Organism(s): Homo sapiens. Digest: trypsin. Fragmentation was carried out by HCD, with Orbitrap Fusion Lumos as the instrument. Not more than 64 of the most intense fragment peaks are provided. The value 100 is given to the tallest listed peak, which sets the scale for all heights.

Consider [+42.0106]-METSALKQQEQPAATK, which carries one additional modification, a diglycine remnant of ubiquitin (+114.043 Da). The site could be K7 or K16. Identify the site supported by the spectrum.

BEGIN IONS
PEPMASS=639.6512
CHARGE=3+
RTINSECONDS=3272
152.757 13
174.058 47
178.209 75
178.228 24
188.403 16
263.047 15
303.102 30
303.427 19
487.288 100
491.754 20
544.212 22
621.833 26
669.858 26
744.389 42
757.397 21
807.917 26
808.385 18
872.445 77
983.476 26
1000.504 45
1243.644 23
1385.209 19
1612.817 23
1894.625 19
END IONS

The modification resides on K7; written in full, [+42.0106]-METSALK[+114.0429]QQEQPAATK. There is a fit between y5 at 487.288, y7 at 744.389 and y9 at 1000.504 and K7, and none between y5 at 487.288, y7 at 744.389 and y9 at 1000.504 and K16.

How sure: 99%
Fragment matches: 487.29 (y5); 744.39 (y7 +EQ); 872.45 (y8 +Q); 1000.50 (y9 +Q); 621.83 (y10²⁺ +K[+114.0429]); 757.40 (y13²⁺ +SAL); 807.92 (y14²⁺ +T); 174.06 (b1 +[+42.0106]-M); 303.10 (b2 +E); 983.48 (y9-NH3); 491.75 (y9-H2O²⁺); 669.86 (y11-NH3²⁺); 544.21 (b5-H2O)